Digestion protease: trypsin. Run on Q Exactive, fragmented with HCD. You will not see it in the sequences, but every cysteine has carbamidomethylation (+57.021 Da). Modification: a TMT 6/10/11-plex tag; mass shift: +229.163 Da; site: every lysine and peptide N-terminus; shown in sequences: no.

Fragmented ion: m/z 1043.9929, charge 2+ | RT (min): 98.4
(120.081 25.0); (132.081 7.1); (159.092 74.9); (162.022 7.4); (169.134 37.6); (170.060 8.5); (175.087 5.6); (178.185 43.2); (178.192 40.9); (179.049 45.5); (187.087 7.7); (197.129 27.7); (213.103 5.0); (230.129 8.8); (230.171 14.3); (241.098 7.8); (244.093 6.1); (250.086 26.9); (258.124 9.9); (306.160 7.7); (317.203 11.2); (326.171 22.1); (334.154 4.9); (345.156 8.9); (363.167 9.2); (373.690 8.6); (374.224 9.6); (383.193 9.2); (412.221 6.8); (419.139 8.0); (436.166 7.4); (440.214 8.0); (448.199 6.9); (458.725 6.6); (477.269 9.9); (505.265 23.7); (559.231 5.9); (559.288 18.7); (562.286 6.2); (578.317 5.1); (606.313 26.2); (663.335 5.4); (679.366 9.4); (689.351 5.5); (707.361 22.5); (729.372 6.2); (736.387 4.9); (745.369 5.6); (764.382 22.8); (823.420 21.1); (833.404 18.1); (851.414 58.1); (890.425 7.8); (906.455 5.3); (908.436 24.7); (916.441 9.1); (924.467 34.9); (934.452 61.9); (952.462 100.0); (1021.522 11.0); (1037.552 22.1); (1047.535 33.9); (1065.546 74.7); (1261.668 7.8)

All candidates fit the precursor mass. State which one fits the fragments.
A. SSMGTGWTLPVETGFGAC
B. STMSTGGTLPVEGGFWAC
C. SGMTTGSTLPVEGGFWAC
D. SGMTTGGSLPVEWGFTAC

Option C.

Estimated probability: 99%
Fragment assignments: 952.462 is b_8, 159.092 is Imm-W, 1065.546 is b_9, 934.452 is b_8-18, 851.414 is b_7, 179.049 is y_1, 169.134 is int PV-28, 924.467 is a_8, 1047.535 is b_9-18, 197.129 is int PV, 250.086 is y_2, 606.313 is b_4, 120.081 is Imm-F, 505.265 is b_3, 764.382 is b_6, 707.361 is b_5, 1037.552 is a_9, 326.171 is int PVE, 823.420 is a_7, 833.404 is b_7-18, 230.171 is cleaved tag, 317.203 is b_1, 258.124 is int WA, 477.269 is a_3, 374.224 is b_2, 679.366 is a_5, 383.193 is int PVEG, 230.129 is int WA-28, 440.214 is int PVEGG, 1261.668 is b_11, 306.160 is int FW-28, 436.166 is y_3, 448.199 is int GGFW, 244.093 is int EGG, 689.351 is b_5-18, 578.317 is a_4, 334.154 is int FW, 736.387 is a_6